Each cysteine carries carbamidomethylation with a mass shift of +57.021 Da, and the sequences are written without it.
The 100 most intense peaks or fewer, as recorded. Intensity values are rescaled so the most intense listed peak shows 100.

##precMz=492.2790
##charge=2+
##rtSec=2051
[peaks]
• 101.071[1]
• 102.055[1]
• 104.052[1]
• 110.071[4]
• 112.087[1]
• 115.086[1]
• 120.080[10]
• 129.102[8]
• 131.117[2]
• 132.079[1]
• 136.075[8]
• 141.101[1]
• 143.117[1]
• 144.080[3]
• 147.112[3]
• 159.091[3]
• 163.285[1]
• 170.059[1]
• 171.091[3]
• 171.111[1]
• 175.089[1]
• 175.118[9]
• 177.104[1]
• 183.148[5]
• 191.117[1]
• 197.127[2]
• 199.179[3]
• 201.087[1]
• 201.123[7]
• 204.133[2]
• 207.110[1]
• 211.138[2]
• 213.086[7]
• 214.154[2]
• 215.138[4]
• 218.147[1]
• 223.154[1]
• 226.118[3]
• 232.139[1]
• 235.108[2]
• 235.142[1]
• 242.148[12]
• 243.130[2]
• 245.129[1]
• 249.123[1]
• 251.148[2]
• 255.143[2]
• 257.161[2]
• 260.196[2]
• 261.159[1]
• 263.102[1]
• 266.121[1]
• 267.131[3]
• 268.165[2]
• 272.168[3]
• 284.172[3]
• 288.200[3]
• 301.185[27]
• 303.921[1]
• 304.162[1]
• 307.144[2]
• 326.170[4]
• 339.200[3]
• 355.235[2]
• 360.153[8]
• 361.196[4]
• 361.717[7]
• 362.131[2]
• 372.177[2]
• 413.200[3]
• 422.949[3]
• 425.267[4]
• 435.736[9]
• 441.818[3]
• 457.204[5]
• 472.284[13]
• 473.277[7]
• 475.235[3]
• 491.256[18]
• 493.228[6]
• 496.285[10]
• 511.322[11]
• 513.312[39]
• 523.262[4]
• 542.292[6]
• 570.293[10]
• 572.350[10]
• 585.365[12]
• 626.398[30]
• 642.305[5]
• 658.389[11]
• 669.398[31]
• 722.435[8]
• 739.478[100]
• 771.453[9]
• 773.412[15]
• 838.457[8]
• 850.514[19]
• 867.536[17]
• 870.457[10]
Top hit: LPDFPLPGK, secure
PTMs: none | Mass error: -5.4 ppm | Explained intensity: 18% | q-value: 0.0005 | Protein: Acyl-[acyl-carrier-protein] hydrolase (PPAR00522_LOCUS1074, A0A7S0UJQ0) | Neutral mass: 982.543 Da | Residues whose order the peaks leave open: none
Peak assignments: imm(F) = 120.080; y1-H2O = 129.102; y1 = 147.112; a2 = 183.148; y2 = 204.133; y3 = 301.185; b3 = 326.170; y8²⁺ = 435.736; y5 = 511.322; a5 = 542.292; b5 = 570.293; y6 = 658.389; y7 = 773.412

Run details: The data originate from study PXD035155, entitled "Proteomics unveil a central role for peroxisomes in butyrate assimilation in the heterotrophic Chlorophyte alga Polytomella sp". The sample is from Polytomella sp. SAG 198.80. Conditions of this sample: strain: SAG 198.80; material: cells; medium: HAP medium with acetate (1 gC/L); time: exponential growth phase. Digestion of the proteins employed trypsin. Which instrument? Q Exactive HF.